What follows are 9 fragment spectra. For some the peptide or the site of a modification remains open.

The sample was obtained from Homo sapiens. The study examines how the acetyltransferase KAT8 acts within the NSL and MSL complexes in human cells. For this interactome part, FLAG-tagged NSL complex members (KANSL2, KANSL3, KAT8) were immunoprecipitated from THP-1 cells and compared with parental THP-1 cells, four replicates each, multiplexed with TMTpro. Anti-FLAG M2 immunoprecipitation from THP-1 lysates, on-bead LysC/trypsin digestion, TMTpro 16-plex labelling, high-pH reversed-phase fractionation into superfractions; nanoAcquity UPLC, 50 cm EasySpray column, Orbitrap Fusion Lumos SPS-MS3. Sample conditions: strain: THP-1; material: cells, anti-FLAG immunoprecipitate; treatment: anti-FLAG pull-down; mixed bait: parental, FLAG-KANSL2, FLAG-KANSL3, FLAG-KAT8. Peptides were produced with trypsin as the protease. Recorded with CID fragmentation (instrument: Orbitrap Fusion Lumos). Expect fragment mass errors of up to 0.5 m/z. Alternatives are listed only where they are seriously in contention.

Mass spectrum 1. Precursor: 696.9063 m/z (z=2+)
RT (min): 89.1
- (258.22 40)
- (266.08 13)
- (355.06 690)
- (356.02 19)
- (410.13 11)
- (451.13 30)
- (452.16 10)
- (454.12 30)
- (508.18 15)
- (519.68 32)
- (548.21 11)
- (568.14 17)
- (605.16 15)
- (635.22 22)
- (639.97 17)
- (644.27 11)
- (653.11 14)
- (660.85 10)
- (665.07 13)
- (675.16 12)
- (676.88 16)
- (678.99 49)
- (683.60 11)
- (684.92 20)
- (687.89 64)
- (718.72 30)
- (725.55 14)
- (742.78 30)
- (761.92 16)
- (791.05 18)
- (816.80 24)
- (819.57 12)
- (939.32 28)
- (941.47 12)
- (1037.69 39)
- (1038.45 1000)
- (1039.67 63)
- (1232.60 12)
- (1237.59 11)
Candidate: [+304.2071]-ETPPPLVPPAA (confident, 98%)
Peak annotations: {"258.22": "y3", "355.06": "y4", "356.02": "y4 13C", "454.12": "y5", "687.89": "prec-H2O++", "939.32": "b6", "1038.45": "b7"}

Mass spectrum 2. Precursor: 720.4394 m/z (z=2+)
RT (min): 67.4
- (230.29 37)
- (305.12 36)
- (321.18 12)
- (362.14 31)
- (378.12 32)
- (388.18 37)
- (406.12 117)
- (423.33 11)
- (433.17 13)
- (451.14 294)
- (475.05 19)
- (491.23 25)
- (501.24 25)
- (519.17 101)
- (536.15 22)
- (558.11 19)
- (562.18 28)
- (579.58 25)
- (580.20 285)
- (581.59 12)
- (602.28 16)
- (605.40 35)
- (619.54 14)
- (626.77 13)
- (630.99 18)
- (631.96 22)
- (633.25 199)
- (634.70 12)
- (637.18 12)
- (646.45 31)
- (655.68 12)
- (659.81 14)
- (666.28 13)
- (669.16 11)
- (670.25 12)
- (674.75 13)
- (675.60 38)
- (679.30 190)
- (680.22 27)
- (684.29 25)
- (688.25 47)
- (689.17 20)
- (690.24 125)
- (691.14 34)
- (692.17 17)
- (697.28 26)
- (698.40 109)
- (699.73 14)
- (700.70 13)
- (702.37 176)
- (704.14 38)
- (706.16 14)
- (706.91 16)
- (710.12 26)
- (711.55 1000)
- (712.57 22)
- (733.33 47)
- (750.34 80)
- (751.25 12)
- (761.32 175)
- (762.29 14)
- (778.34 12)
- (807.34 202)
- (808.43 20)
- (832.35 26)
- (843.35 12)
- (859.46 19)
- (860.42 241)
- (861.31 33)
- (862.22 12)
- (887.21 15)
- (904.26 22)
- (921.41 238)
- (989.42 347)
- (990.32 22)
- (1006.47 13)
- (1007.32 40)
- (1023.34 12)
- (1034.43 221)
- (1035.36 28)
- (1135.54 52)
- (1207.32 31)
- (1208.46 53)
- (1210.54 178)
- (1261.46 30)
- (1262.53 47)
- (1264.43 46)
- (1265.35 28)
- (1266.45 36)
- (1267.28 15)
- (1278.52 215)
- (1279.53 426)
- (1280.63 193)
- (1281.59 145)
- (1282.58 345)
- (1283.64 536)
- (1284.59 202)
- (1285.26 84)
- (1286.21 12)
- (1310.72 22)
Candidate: [+304.2071]-TLNGAVEK[+304.2071] (confident, 99%)
Peak annotations: {"378.12": "a1", "406.12": "b1", "451.14": "y1", "491.23": "a2", "501.24": "b2-H2O", "519.17": "b2", "562.18": "y2-H2O", "580.20": "y2", "605.40": "a3", "633.25": "b3", "679.30": "y3", "680.22": "y3 13C", "690.24": "b4", "691.14": "b4 13C", "711.55": "prec-H2O++", "750.34": "y4", "751.25": "y4 13C", "761.32": "b5", "762.29": "b5 13C", "807.34": "y5", "808.43": "y5 13C", "832.35": "a6", "860.42": "b6", "861.31": "b6 13C", "921.41": "y6", "989.42": "b7", "990.32": "b7 13C", "1034.43": "y7", "1035.36": "y7 13C"}

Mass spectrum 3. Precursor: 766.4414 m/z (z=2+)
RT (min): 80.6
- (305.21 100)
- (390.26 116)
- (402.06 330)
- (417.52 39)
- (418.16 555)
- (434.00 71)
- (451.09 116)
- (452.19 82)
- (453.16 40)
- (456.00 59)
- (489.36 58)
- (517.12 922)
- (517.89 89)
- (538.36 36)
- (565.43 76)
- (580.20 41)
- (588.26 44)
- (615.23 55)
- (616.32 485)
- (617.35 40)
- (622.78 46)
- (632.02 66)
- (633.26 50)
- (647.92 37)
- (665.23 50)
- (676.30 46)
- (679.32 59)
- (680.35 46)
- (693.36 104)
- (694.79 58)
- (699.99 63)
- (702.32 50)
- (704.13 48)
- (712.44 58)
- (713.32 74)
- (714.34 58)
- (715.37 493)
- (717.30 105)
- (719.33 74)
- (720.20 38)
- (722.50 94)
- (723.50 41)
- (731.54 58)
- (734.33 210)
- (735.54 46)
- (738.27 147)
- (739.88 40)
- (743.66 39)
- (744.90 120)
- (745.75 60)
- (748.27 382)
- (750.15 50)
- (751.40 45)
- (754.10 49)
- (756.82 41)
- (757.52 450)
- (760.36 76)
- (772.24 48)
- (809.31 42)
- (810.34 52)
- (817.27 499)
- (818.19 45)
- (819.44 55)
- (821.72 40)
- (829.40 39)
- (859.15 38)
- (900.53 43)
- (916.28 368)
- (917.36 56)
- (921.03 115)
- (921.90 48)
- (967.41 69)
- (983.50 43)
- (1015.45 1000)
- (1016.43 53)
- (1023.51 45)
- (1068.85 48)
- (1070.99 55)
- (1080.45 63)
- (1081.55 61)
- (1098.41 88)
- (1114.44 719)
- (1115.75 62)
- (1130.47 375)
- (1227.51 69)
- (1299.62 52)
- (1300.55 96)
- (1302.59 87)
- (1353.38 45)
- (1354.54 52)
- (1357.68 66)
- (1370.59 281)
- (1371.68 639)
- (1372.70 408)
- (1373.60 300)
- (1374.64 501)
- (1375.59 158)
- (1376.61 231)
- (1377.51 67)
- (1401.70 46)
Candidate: [+304.2071]-LVVVGGADDNLR (confident, 99%)
Peak annotations: {"390.26": "a1", "402.06": "y3", "418.16": "b1", "517.12": "y4", "588.26": "a3", "615.23": "y5-NH3", "616.32": "b3", "617.35": "b3 13C", "715.37": "b4", "757.52": "prec-H2O++", "817.27": "y8", "818.19": "y8 13C", "829.40": "b6", "900.53": "b7", "916.28": "y9", "917.36": "y9 13C", "1015.45": "y10 or b8", "1114.44": "y11", "1130.47": "b9", "1227.51": "b10-NH3", "1357.68": "b11"}

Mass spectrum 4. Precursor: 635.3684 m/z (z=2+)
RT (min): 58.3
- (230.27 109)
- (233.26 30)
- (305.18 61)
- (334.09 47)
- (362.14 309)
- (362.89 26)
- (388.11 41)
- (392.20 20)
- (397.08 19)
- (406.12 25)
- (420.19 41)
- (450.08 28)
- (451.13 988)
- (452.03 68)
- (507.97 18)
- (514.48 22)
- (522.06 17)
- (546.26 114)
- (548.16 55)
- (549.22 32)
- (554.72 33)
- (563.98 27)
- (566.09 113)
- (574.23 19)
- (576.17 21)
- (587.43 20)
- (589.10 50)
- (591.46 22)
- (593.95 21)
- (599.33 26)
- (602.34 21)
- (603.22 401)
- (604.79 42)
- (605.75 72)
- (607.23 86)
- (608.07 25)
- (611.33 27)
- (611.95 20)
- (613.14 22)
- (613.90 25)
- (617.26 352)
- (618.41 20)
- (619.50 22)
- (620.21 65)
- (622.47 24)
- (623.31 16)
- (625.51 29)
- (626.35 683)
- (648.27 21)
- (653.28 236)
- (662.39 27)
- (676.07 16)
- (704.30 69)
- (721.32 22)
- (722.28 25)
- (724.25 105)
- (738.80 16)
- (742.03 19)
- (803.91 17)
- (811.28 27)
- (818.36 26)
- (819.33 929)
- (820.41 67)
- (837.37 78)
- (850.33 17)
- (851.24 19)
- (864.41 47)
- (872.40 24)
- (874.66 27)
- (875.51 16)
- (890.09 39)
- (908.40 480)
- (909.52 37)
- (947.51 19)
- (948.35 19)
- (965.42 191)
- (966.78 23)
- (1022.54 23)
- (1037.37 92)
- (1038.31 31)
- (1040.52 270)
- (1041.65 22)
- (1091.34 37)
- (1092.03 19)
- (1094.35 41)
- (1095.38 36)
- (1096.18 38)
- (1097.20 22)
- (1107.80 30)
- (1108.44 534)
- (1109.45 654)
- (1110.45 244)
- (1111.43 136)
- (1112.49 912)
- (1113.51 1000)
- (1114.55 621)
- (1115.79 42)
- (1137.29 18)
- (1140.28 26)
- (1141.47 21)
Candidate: [+304.2071]-GPSASDK[+304.2071] (confident, 98%)
Peak annotations: {"334.09": "a1", "362.14": "b1", "451.13": "y1", "452.03": "y1 13C", "546.26": "b3", "566.09": "y2", "599.33": "b4-H2O", "617.26": "b4", "618.41": "b4 13C", "626.35": "prec-H2O++", "653.28": "y3", "704.30": "b5", "724.25": "y4", "811.28": "y5", "819.33": "b6", "820.41": "b6 13C", "908.40": "y6", "909.52": "y6 13C"}

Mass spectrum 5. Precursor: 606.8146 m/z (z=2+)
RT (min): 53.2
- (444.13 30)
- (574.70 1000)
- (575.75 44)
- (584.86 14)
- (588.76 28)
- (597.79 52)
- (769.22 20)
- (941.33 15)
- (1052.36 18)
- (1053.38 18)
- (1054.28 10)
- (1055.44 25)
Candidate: [+304.2071]-SM[+15.9949]TETAPR (leaning, 70%) / other (doubtful, 30%)
Peak annotations: {"444.13": "y4", "597.79": "prec-H2O++", "769.22": "b4", "941.33": "b6"}

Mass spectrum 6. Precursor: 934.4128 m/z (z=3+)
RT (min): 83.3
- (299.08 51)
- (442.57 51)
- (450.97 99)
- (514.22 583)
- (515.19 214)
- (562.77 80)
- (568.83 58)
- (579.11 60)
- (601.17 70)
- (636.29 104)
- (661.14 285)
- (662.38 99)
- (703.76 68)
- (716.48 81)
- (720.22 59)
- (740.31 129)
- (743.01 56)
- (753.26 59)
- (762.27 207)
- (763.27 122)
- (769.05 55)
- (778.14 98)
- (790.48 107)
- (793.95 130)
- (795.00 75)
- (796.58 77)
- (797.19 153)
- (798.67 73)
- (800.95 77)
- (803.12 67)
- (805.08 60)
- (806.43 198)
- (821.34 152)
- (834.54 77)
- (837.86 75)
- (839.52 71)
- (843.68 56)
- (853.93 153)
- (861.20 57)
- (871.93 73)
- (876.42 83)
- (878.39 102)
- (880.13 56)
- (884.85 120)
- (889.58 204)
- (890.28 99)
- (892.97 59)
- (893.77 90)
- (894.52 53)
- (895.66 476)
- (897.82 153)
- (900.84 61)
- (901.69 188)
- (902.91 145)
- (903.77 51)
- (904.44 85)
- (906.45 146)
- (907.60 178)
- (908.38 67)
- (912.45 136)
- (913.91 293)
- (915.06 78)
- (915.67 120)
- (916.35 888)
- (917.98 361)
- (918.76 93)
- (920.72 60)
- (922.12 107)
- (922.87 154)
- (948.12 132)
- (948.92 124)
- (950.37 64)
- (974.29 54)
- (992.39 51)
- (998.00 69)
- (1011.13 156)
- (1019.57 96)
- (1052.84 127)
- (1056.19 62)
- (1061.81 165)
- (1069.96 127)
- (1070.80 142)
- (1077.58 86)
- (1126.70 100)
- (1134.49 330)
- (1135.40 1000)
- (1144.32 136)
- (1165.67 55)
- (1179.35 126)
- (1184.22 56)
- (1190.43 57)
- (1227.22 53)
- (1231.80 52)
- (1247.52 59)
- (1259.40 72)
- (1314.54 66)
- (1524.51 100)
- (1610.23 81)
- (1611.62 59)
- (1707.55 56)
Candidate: [+304.2071]-EEEEENDDDN[+0.9840]SLEGETFPLER (tentative, 55%) / [+304.2071]-EEEEENDDDNSLEGETFPLER via the M+1 peak (doubtful, 20%) / [+304.2071]-EEEEEN[+0.9840]DDDNSLEGETFPLER (doubtful, 10%)
Deamidation and a 13C precursor both add about 1 Da.
Peak annotations under the best match: {"514.22": "y4", "515.19": "y4 13C", "661.14": "y5", "762.27": "y6", "763.27": "y6 13C", "797.19": "b11-H2O++", "806.43": "b11++", "821.34": "b4", "853.93": "b12-H2O++", "950.37": "b5", "1061.81": "b16-H2O++", "1070.80": "b16++", "1077.58": "y9", "1135.40": "b17-H2O++", "1144.32": "b17++", "1179.35": "b7", "1190.43": "y10", "1524.51": "b10", "1611.62": "b11", "1707.55": "b12-NH3"}

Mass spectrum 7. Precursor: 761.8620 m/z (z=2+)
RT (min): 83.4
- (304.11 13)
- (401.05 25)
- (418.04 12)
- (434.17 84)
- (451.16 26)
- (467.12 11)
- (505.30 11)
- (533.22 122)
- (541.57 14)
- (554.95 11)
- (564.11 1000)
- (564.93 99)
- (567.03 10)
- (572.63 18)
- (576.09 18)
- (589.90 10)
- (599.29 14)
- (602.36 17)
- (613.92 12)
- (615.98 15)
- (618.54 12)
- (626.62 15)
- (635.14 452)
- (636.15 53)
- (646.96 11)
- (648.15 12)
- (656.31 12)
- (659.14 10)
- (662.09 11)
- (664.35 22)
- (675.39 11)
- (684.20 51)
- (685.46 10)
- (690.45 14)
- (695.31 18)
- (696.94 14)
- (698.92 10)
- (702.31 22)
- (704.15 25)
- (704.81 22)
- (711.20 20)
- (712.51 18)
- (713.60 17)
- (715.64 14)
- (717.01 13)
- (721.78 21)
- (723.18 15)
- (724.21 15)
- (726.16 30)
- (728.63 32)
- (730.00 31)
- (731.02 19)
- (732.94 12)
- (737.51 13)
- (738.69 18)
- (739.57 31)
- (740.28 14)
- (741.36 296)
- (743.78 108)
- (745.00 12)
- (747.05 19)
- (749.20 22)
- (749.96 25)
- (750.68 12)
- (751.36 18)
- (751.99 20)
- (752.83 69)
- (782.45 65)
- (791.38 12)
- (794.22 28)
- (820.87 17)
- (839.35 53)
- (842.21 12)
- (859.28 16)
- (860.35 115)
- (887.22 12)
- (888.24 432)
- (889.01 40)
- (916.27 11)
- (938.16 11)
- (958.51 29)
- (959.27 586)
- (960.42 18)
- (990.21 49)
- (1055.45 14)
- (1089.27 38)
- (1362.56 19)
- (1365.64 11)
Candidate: [+304.2071]-EVC[+47.9847]GFAPYER (fairly confident, 90%)
Peak annotations: {"434.17": "b1", "533.22": "b2", "564.11": "y4", "564.93": "y4 13C", "635.14": "y5", "636.15": "y5 13C", "684.20": "b3", "741.36": "b4", "752.83": "prec-H2O++", "839.35": "y7", "860.35": "a5", "888.24": "b5", "959.27": "b6", "960.42": "b6 13C", "990.21": "y8", "1089.27": "y9"}

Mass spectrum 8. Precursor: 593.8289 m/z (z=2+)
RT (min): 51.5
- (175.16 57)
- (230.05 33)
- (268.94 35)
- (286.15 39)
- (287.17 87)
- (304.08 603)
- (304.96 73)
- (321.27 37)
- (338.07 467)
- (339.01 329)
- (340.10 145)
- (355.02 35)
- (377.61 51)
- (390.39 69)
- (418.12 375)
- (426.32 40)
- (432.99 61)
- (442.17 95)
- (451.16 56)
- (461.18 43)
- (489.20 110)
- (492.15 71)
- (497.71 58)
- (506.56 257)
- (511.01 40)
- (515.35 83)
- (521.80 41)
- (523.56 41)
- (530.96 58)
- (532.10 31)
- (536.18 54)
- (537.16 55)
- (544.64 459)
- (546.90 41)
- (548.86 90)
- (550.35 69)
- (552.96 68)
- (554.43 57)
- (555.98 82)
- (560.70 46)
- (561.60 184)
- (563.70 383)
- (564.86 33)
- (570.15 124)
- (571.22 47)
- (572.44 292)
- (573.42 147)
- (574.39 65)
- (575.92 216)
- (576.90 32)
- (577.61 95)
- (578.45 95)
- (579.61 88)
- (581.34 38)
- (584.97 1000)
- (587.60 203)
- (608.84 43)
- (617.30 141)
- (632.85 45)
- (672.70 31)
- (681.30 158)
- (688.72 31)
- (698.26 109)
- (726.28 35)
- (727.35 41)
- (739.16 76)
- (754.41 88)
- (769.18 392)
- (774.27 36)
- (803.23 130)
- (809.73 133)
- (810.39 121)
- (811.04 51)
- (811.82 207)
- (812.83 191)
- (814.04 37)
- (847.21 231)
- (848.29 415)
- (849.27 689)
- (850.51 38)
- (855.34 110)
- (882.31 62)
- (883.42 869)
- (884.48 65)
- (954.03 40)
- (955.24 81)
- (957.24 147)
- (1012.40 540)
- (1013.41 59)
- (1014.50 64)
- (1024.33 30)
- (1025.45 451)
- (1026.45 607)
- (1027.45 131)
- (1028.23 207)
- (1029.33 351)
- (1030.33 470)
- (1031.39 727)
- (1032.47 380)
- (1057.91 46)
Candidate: [+304.2071]-IAQHEER (confident, 98%)
Peak annotations: {"304.08": "y2", "418.12": "b1", "432.99": "y3", "442.17": "b5++", "461.18": "a2", "489.20": "b2", "570.15": "y4", "571.22": "y4 13C", "584.97": "prec-H2O++", "617.30": "b3", "698.26": "y5", "754.41": "b4", "769.18": "y6", "855.34": "a5", "883.42": "b5", "884.48": "b5 13C", "1012.40": "b6", "1013.41": "b6 13C"}

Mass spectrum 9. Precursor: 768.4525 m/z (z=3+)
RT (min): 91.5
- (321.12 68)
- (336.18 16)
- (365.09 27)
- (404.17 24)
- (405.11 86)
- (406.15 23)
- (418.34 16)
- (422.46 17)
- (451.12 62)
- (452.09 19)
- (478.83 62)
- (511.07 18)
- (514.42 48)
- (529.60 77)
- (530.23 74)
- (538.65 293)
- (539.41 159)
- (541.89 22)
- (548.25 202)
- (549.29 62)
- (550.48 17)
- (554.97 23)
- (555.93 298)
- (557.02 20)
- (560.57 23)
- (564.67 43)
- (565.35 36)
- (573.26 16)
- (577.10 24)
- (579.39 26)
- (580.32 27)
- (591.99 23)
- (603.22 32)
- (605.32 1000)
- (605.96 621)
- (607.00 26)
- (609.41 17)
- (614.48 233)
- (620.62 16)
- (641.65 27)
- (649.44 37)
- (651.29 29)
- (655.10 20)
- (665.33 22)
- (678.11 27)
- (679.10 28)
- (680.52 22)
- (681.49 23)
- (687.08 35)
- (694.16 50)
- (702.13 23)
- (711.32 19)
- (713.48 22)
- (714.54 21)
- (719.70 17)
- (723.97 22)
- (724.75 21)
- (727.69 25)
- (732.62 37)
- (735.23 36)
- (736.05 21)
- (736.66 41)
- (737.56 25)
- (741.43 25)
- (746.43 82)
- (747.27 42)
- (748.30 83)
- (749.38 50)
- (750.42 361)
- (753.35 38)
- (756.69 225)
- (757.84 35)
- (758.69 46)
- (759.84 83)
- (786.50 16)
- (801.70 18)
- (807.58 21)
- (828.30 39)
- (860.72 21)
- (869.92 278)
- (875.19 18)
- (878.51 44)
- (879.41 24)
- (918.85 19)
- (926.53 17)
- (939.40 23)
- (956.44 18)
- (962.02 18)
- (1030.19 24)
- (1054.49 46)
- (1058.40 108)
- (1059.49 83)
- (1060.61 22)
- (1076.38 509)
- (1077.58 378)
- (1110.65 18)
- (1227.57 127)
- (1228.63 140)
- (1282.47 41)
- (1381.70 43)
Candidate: [+304.2071]-ISLQPIATVPN[+0.9840]GGTTPK[+304.2071] (leaning, 70%) / other (doubtful, 30%)
Peak annotations: {"451.12": "y1", "452.09": "y1 13C", "538.65": "y8++", "548.25": "y2", "549.29": "y2 13C", "555.93": "b8-H2O++", "605.32": "b9-H2O++", "614.48": "b9++", "649.44": "y3", "746.43": "b4", "747.27": "b4 13C", "750.42": "y4", "869.92": "b15-H2O++ or b15-NH3++", "1058.40": "y8-H2O", "1059.49": "y8-H2O 13C", "1076.38": "y8", "1227.57": "b9"}